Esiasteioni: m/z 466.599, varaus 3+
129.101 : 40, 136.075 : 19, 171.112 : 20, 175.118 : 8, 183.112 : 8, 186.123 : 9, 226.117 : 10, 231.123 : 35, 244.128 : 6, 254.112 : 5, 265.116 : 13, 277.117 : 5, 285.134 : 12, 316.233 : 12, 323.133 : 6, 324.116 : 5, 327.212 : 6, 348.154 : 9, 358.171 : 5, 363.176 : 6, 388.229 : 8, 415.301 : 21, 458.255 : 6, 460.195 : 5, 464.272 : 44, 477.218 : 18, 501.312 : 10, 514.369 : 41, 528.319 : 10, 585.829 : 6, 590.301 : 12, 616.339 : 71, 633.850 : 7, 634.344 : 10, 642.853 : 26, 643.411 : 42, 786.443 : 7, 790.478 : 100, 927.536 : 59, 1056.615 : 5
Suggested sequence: INDKHFEVVIR[Dimethyl]
Match confidence: 85%
Alternatives: none
Mods: dimethylation on R11; Molecular formula: C64H104N18O17; Theoretical neutral mass: 1396.7827 Da; Matched intensity: 57%; Protein match: DNA-directed RNA polymerase subunit beta' (rpoC, A5FIJ4); Location: 1254-1264; Species: Flavobacterium johnsoniae; Order taken from the database: I10-R11
Peaks accounted for: 790.478 -> y6+ | 927.536 -> y7+ | 464.272 -> y7++ | 643.411 -> y5+ | 514.369 -> y4+ | 642.853 -> y10++ | 415.301 -> y3+ | 316.233 -> y2+ | 285.134 -> int(HF) | 590.301 -> b5-H2O+ | 528.319 -> y8++ | 634.344 -> y10-NH3++ | 186.123 -> y1-NH3+ | 633.850 -> y10-H2O++ | 585.829 -> y9++ | 244.128 -> int(DK) | 358.171 -> int(NDK) | 277.117 -> int(FE)

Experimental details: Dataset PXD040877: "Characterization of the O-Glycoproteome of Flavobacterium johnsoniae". The sample originates from Flavobacterium johnsoniae UW101. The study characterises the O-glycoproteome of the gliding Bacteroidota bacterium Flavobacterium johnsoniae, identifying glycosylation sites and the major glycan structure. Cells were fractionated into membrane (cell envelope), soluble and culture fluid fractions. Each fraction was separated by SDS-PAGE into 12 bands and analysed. Recorded for this sample: strain: UW101; material: soluble fraction; extract: SDS-PAGE gel bands, trypsin digest. Digested with trypsin. Run on Orbitrap Fusion Lumos.